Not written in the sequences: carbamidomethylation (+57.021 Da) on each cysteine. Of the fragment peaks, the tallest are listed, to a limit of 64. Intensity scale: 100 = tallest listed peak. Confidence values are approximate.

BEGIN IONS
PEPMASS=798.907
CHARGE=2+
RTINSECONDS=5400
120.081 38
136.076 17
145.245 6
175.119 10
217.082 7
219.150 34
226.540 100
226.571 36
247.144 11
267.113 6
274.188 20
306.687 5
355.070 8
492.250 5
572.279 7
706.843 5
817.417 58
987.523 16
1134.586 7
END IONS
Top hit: FVSEFGIPSFPDVR
Confidence in the match: good, 90%
Also possible: nothing close
Elemental formula: C76H109N17O21
Explained intensity: 51%
Protein: Beta-mannosidase B (FOMPIDRAFT_63148, S8F6W3)
Location: 541-554
Neutral mass: 1595.799 Da
Residues whose order the peaks leave open: F1-V2, S3-E4, G6-I7, P8-D12
Peaks accounted for: 175.119 y1; 274.188 y2; 817.417 y7; 987.523 y9; 1134.586 y10; 247.144 b2; 219.150 a2; 217.082 SE internal; 120.081 imm. F

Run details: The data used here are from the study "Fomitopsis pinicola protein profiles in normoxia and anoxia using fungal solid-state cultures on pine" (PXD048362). The sample comes from Fomitopsis pinicola. The peptides come from proteins digested with trypsin. Spectrometer: Orbitrap Exploris 480.